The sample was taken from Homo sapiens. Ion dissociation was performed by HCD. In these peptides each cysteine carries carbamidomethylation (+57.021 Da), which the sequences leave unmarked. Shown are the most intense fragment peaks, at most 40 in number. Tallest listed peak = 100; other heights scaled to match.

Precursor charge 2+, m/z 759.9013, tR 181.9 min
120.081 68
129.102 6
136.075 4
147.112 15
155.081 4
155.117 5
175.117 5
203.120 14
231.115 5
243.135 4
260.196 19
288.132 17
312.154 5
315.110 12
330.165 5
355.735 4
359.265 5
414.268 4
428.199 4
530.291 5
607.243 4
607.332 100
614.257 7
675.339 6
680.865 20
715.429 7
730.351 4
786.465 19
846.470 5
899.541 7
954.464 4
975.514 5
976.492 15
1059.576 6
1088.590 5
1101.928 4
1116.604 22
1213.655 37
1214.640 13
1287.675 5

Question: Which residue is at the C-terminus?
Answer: K, lysine.

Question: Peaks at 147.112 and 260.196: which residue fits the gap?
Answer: Gap 113.084: leucine or isoleucine (L/I), residue mass 113.084.

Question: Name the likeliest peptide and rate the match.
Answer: GTFPGCLADQLVLK
Posterior probability: 99%
Close rivals: nothing close

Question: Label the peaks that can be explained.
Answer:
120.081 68 imm. F
129.102 6 y1-H2O
136.075 4 unassigned
147.112 15 y1
155.081 4 int. PG
155.117 5 unassigned
175.117 5 unassigned
203.120 14 unassigned
231.115 5 unassigned
243.135 4 unassigned
260.196 19 y2
288.132 17 b3-H2O
312.154 5 unassigned
315.110 12 int. PGC
330.165 5 unassigned
355.735 4 unassigned
359.265 5 y3
414.268 4 unassigned
428.199 4 unassigned
530.291 5 y9++
607.243 4 unassigned
607.332 100 y11++
614.257 7 int. PGCLAD
675.339 6 unassigned
680.865 20 y12++
715.429 7 y6
730.351 4 unassigned
786.465 19 y7
846.470 5 unassigned
899.541 7 y8
954.464 4 unassigned
975.514 5 unassigned
976.492 15 unassigned
1059.576 6 y9
1088.590 5 unassigned
1101.928 4 unassigned
1116.604 22 y10
1213.655 37 y11
1214.640 13 unassigned
1287.675 5 unassigned